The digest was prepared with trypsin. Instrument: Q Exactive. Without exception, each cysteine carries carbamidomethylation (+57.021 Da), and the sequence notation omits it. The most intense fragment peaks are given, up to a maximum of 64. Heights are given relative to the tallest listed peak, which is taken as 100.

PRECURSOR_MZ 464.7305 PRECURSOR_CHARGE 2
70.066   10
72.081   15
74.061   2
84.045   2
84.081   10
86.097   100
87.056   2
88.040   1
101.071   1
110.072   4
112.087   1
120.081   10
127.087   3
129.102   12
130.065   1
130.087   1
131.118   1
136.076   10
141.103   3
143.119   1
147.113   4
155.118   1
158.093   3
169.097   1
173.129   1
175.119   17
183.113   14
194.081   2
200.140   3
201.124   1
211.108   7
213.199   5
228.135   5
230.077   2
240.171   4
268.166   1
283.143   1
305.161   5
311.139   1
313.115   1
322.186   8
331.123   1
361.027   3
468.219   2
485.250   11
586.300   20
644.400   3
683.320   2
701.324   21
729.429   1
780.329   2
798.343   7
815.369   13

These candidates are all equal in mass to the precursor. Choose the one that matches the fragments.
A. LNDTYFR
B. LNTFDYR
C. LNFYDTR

The answer is LNDTYFR, option A. b and y ions matched to peaks: 7 for A, 4 for B and 4 for C.

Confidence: very high
Labelled peaks: y1+ (175.12); y2+ (322.19); y3+ (485.25); y4+ (586.30); y5+ (701.32); y6+ (815.37); b2+ (228.14); y1-NH3+ (158.09); y2-NH3+ (305.16); y3-NH3+ (468.22); y5-H2O+ (683.32); y6-NH3+ (798.34); b2-NH3+ (211.11); a2+ (200.14); int(ND) (230.08); int(YF-CO) (283.14); int(YF) (311.14); int(NDT-H2O) (313.12); int(NDT) (331.12); imm(T) (74.06); imm(L/I) (86.10); imm(N) (87.06); imm(D) (88.04); imm(R-NH3) (112.09); imm(F) (120.08); imm(Y) (136.08)